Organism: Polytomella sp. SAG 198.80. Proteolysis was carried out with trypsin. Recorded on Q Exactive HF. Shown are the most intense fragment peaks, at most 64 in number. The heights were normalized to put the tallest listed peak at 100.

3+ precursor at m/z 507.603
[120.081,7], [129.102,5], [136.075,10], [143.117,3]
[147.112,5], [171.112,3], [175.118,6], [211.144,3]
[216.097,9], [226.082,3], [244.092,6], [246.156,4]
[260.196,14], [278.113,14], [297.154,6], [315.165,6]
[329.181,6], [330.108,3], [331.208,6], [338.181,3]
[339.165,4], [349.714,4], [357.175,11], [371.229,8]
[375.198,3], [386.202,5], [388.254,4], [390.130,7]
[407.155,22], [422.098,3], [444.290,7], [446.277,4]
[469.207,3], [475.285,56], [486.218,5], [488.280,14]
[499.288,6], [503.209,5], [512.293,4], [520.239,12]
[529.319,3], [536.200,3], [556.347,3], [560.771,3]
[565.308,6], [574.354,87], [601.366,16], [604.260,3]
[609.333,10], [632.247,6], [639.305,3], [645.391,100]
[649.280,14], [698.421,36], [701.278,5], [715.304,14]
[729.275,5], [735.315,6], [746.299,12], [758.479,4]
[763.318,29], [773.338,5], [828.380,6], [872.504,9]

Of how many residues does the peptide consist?
Number of residues: 13.

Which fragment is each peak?
* 129.102 = y1-H2O
* 136.075 = immonium Y
* 143.117 = internal AV-CO
* 147.112 = y1
* 171.112 = internal AV
* 216.097 = internal SQ
* 226.082 = internal NE-H2O
* 244.092 = internal NE
* 260.196 = y2
* 278.113 = b2
* 297.154 = internal VSQ-H2O
* 315.165 = internal VSQ
* 329.181 = internal SQL
* 339.165 = internal NEL-H2O
* 357.175 = internal NEL
* 371.229 = y3-NH3
* 386.202 = internal AVSQ
* 388.254 = y3
* 390.130 = b3-NH3
* 407.155 = b3
* 475.285 = y4
* 486.218 = internal NELE
* 503.209 = b4-NH3
* 520.239 = b4
* 556.347 = y5-H2O
* 574.354 = y5
* 645.391 = y6
* 649.280 = b5
* 746.299 = b6-NH3
* 758.479 = y7
* 763.318 = b6

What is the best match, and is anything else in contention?
YNELENIAVSQLK - very strong, 99%

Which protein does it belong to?
Uncharacterized protein (PPAR00522_LOCUS16029, A0A6U0XHU4, Polytomella parva), residues 78 to 90.